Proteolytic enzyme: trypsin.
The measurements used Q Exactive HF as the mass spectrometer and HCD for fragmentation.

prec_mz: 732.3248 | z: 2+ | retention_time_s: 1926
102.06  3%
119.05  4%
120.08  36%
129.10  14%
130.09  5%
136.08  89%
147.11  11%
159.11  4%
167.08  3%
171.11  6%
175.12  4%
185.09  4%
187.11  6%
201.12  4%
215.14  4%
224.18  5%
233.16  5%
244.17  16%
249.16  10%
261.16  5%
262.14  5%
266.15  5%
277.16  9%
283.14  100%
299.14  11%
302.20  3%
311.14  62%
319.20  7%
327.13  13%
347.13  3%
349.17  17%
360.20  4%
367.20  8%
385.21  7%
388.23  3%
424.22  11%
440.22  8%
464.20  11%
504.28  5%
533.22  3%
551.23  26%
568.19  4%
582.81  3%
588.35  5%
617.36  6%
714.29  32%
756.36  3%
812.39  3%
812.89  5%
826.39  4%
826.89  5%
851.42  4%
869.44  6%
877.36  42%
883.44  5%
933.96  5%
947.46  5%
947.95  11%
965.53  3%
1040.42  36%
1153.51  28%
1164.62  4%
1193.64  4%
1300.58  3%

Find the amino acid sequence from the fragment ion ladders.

Precursor: m/z 732.3248; charge: 2+; neutral mass: 1462.635 Da.

The y series is read from the C-terminus and starts from water plus a proton (19.018):
y1 147.11: +128.09 = K
y2 262.14: +115.03 = D
y3 349.17: +87.03 = S
y4 464.20: +115.03 = D
y5 551.23: +87.03 = S
y7 877.36: +326.13 = perhaps Y + Y
y8 1040.42: +163.06 = Y
y9 1153.51: +113.09 = L/I
y10 1300.58: +147.07 = F
Whole peptide (MH+) minus the last y ion: 163.06 = Y

b series, N-terminal end first, starting from the mass of a proton (1.007):
b2 311.14: +310.13 = tentatively F + Y, order unknown
b3 424.22: +113.08 = L/I

The steps fix YFLY<326.13>SDSDK, where a mass stands for residues that they leave open. Leu and Ile weigh the same, so both are written L.

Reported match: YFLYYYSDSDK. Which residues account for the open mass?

326.13 Da is YY, whose residues add up to 326.127.
The peptide's calculated mass is 1462.629 Da.

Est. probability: 99%
Marked peaks: 120.08 (imm F) | 129.10 (y1-H2O) | 130.09 (y1-NH3) | 136.08 (imm Y) | 147.11 (y1) | 233.16 (int. FL-CO) | 249.16 (int. LY-CO) | 261.16 (int. FL) | 262.14 (y2) | 277.16 (int. LY) | 283.14 (a2) | 299.14 (int. YY-CO) | 311.14 (b2) | 327.13 (int. YY) | 349.17 (y3) | 424.22 (b3) | 440.22 (int. LYY) | 464.20 (y4) | 533.22 (y5-H2O) | 551.23 (y5) | 877.36 (y7) | 1040.42 (y8) | 1153.51 (y9) | 1300.58 (y10)